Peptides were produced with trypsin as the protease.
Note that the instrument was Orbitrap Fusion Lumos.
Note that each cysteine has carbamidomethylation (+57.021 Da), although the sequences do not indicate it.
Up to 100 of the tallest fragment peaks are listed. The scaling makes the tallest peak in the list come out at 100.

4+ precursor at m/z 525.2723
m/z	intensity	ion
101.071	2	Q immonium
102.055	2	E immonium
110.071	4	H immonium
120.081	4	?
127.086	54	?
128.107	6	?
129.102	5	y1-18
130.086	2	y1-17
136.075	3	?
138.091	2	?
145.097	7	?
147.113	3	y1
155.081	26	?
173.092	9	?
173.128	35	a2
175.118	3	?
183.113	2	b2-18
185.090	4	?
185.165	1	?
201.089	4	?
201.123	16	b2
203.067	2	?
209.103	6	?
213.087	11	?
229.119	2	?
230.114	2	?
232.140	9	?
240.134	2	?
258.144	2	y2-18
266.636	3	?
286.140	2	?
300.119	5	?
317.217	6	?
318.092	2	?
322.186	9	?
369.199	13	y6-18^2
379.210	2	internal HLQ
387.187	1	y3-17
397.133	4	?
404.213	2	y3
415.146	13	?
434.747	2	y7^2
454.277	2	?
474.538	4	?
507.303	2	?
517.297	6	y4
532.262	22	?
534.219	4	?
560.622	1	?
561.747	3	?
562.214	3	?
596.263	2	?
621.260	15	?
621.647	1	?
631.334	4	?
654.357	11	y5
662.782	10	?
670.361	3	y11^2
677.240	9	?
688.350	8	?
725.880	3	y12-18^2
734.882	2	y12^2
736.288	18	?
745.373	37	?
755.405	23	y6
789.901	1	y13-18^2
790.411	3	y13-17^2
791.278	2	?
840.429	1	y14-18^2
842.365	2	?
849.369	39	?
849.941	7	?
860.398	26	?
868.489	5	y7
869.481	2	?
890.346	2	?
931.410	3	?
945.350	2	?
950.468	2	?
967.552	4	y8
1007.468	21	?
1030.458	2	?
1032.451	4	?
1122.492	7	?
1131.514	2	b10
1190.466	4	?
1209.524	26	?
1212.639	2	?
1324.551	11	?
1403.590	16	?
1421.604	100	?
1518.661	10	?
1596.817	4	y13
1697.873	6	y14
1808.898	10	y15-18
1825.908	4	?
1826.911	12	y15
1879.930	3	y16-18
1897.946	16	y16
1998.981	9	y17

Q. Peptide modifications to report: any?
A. No.

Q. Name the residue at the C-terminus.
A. Lysine [K].

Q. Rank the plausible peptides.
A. VTAETQEKEDVITHLQEK
Match probability: 99%
Looks chimeric with: GPPDSDFDGGVYHGR (3+, m/z 525.90): b2 = 155.081; y1 = 175.118; y2 = 232.140; y4 = 532.262; y5 = 631.334; y6 = 688.350; y7 = 745.373; y8 = 860.398; y9 = 1007.468; y10 = 1122.492; y11 = 1209.524; y12 = 1324.551; y13 = 1421.604; y14 = 1518.661